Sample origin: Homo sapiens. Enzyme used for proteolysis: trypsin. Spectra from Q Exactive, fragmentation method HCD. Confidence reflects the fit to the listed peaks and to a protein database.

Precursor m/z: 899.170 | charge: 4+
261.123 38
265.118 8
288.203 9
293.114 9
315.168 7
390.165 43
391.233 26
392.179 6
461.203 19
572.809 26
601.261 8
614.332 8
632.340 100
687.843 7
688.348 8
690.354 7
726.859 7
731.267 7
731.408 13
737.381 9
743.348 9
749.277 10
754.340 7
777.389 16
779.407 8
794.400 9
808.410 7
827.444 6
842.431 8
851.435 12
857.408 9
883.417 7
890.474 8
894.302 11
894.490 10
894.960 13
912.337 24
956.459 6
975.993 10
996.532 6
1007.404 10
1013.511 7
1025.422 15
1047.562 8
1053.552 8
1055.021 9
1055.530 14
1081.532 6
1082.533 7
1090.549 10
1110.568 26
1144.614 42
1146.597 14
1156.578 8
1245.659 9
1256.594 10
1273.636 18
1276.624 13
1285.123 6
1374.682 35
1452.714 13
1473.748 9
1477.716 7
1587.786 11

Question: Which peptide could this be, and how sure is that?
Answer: DGSC[Propionamide]SVEYIPYEAGTYSLNVTYGGHQVPGSPFK [99%]

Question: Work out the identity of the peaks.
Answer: 632.340 (y6); 390.165 (int. PYE); 261.123 (int. PY); 1374.682 (y13); 391.233 (y3); 1110.568 (y11); 912.337 (b8); 461.203 (int. PYEA); 1273.636 (y12); 1025.422 (b9); 1055.530 (y20++ iso1); 731.408 (y7); 1276.624 (y24-NH3++); 1587.786 (y15); 749.277 (b7); 1007.404 (b9-H2O); 1256.594 (y12-NH3); 1090.549 (y21++); 975.993 (y18++); 1055.021 (y20++); 737.381 (y14++); 1473.748 (y14); 293.114 (int. EY); 794.400 (y15++); 614.332 (y6-H2O); 1053.552 (y10); 265.118 (int. TY); 688.348 (y13++ iso1); 842.431 (y8-NH3); 687.843 (y13++); 315.168 (int. SLN); 731.267 (b7-H2O); 996.532 (y9); 1081.532 (y21-H2O++); 392.179 (int. VEY); 1285.123 (y24++)

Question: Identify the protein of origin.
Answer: Filamin-A (FLNA, P21333), residues 1407 to 1439.

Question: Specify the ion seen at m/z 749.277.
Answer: For m/z 749.277, the assignment is b7: the first 7 residues (DGSCSVE), charge 1+.

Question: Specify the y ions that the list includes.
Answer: y3, y6, y7, y9, y10, y11, y12, y13, y14, y15, y18, y20, y21 and y24.